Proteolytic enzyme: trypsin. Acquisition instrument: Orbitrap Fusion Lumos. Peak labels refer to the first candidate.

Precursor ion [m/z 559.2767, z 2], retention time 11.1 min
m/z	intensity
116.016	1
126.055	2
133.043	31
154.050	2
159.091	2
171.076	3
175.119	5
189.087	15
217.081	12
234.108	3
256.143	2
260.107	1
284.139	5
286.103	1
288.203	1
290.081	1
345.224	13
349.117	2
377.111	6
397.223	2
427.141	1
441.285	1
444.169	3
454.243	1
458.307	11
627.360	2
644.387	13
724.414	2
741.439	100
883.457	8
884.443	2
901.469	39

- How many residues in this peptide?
  Its length is 9 residues.

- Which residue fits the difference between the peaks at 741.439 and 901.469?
  With a residue mass of 160.031, cysteine (C) with carbamidomethylation matches the gap of 160.030.

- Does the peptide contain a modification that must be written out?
  Yes, it is modified: carbamidomethylation on C3.

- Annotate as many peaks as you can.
  175.119 y1 +R
288.203 y2 +I
345.224 y3 +G
458.307 y4 +L
644.387 y5 +W
741.439 y6 +P
901.469 y7 +C[Carbamidomethyl]
217.081 b2 +SE
377.111 b3 +C[Carbamidomethyl]
441.285 y4-NH3
627.360 y5-NH3
724.414 y6-NH3
884.443 y7-NH3
189.087 a2
349.117 a3
256.143 int(PW-CO)
284.139 int(PW)
290.081 int(EC[Carbamidomethyl])
397.223 int(PWL)
444.169 int(C[Carbamidomethyl]PW)
454.243 int(PWLG)
133.043 Imm-C(cam)
159.091 Imm-W

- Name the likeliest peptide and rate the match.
  1) SEC[Carbamidomethyl]PWLGIR (very high)